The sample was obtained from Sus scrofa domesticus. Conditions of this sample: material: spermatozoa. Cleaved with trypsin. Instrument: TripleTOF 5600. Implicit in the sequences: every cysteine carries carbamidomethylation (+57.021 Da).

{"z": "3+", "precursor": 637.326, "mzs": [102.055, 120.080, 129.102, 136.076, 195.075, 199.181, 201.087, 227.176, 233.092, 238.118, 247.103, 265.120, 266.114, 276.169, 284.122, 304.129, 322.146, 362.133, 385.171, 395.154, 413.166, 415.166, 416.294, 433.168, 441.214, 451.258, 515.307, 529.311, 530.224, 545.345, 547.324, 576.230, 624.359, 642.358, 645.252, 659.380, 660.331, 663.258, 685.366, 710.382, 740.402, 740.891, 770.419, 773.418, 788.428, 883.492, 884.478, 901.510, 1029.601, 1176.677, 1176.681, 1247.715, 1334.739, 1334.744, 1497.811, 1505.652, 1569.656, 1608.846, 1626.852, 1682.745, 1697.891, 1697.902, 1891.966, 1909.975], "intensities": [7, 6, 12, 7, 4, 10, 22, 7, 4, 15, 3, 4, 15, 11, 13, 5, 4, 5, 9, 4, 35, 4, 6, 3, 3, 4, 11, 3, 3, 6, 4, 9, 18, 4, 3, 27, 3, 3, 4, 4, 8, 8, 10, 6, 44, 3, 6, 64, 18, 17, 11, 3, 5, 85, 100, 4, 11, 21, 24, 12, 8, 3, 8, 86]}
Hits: {"[Gln->pyro-Glu]-QTAEYSAFKLENERLK": 0.99}
PTMs: cyclisation to pyroglutamate on the N-terminus
Elemental formula: C85H132N22O28
Share of listed intensity explained: 83%
Cleavages seen: 12 of 15
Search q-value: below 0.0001
Neutral mass: 1908.956 Da
Annotated peaks: 1497.81 y12, 1909.98 precursor, 1334.74 y11, 901.51 y7, 788.43 y6, 413.17 b4, 659.38 y5, 1626.85 y13, 201.09 int AE, 1608.85 y13-H2O, 624.36 y10^2, 1029.60 y8, 1176.68 y9, 266.11 b3-H2O, 284.12 b3, 129.10 y1-H2O, 276.17 int FK, 515.31 y8^2, 770.42 y6-H2O, 385.17 a4, 576.23 b5, 1697.89 y14, 740.89 y12-NH3^2, 740.40 y12-H2O^2, 102.06 immonium E, 136.08 immonium Y, 884.48 y7-NH3, 120.08 immonium F, 416.29 y3, 545.35 y4, 395.15 b4-H2O, 642.36 y5-NH3, 195.08 b2-H2O, 451.26 y7^2, 883.49 y7-H2O, 1247.72 y10, 645.25 b6-H2O, 663.26 b6